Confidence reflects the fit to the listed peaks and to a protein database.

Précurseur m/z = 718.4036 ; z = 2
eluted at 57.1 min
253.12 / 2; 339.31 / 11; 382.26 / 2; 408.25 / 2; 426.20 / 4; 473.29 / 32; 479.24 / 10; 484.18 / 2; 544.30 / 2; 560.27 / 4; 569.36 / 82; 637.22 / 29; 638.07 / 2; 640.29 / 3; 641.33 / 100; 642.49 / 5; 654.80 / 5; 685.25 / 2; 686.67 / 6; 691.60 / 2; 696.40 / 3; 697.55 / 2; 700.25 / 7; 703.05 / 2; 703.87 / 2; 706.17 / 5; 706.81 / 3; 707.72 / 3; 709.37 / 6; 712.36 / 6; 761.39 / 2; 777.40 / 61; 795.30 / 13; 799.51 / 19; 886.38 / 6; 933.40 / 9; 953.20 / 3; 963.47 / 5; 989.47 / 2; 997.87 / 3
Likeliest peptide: (+42.01)-PEPTK(+42.01)SAPAPK(+229.16)
Certainty: 99%
PTMs: acetylation on the N-terminus, acetylation on K5 and a TMT 6/10/11-plex tag on K11 | Molecular formula: C62[13C]4H107N14[15N]O20 | Explained intensity: 60% | Backbone bonds with an ion: 5 of 10 | From protein: Histone H2B type 1-D (H2BC5, P58876) | Protein's organism: Homo sapiens | Measured neutral mass: 1434.793 Da
Ion assignments: {"y2+": 473.29, "y3+": 544.30, "y4+": 641.33, "y5+": 712.36, "y6+": 799.51, "b5+": 637.22, "b7+": 795.30, "b9+": 963.47, "b7-H2O+": 777.40, "parent-H2O++": 709.37, "b5+ M+1": 638.07, "y4+ M+1": 642.49}

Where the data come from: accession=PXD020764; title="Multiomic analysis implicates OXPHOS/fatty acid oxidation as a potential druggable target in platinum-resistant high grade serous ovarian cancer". Derived from Homo sapiens. The proteins had been digested by trypsin. How were the spectra acquired? On Orbitrap Fusion, using CID. Fragment tolerance: 0.5 m/z.